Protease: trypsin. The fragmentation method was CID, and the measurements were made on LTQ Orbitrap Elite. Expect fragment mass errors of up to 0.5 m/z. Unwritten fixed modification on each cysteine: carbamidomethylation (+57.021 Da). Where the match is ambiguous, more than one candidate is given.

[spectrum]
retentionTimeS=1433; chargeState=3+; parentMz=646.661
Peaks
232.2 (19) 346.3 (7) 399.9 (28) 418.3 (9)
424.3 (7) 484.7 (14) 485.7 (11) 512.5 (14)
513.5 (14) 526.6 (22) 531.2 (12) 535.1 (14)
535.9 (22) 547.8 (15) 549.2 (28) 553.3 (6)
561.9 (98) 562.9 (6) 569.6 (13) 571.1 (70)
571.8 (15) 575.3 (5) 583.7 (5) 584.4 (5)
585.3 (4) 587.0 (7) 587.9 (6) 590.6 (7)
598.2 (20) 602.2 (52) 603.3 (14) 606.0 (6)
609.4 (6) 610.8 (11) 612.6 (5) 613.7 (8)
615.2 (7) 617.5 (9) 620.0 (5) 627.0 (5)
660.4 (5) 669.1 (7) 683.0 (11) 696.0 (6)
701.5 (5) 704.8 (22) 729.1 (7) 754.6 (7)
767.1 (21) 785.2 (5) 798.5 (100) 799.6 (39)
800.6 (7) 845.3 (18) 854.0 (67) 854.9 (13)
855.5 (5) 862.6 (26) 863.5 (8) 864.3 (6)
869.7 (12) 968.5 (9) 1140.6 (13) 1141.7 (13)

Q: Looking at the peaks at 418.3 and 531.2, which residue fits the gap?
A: Gap: 112.9 | Match: leucine or isoleucine (L/I) | Residue mass: 113.1

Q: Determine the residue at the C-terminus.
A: Arginine (R).

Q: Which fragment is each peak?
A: 232.2 is y2 +GR, 418.3 is y4 +AD, 531.2 is y5 +L, 602.2 is y6 +A, 701.5 is y7 +V, 798.5 is y8 +P, 399.9 is y8 2+, 869.7 is y9 +A, 754.6 is y14 2+, 862.6 is y16 2+ +SE, 968.5 is b8, 484.7 is b8 2+, 535.1 is b9 2+ +T, 1140.6 is b10 +A, 571.1 is b10 2+, 669.1 is b12 2+ +PV, 704.8 is b13 2+ +A, 854.0 is b16 2+ +LAD, 584.4 is y6-H2O, 561.9 is b10-H2O 2+, 526.6 is b9-H2O 2+ or b9-NH3 2+, 603.3 is y6 M+1, 799.6 is y8 M+1

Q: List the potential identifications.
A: LTSEERDHTAPVALADGR
Certainty: firm

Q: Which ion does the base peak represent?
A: The peak at m/z 798.5 is the ion y8, which here means the last 8 residues (PVALADGR), charge 1+.

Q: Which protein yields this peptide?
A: TolB protein protein (MXAN_2422, Q1D9N1, Myxococcus xanthus), residues 717 to 734.

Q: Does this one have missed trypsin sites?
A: The chain stayed uncut after R6, which makes 1.

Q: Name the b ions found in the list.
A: b8, b9, b10, b12, b13 and b16.